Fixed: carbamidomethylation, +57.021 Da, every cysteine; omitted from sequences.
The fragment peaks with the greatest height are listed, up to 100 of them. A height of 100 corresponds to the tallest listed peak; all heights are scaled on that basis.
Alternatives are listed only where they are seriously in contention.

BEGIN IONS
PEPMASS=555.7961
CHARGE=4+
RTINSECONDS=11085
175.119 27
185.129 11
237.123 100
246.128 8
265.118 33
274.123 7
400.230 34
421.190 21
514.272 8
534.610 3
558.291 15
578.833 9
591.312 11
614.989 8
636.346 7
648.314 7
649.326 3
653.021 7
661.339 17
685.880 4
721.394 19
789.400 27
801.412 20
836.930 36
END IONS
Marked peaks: {"175.119": "y1 +R", "578.833": "y9 2+", "636.346": "y10 2+ +D", "685.880": "y11 2+ +V", "721.394": "y12 2+ +A", "801.412": "y13 2+ +C", "534.610": "y13 3+", "836.930": "y14 2+ +A", "558.291": "y14 3+", "591.312": "y15 3+ +V", "614.989": "y16 3+ +A", "265.118": "b2 +TY", "237.123": "a2", "185.129": "int(LA)"}
Putative peptide: TYLAVACAVDALEREQVRR
Est. probability: 0.99
Modifications: only the fixed ones
Mass error: +3.2 ppm
Matched intensity: 69%
Cleavages seen: 10 of 18
Taxon: Pseudomonas putida
Observed mass: 2219.155 Da
Residues whose order the peaks leave open: T1-Y2, A11-R18
Probable second peptide in the scan: CLFINPEQFNPAGR [z=3] - b2 274.123, y4 400.230, b3 421.190, y5 514.272, b5 648.314, y6 661.339, y7 789.400

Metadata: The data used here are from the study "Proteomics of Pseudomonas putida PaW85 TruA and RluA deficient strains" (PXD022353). organism=Pseudomonas putida KT2440. Conditions of this sample: strain: PaW85 (KT2440 isogenic); material: whole cells; genotype: rluA deletion; medium: M9 glucose + casamino acids; time: mid-log phase. Enzyme used for proteolysis: trypsin. Instrument | LTQ Orbitrap XL.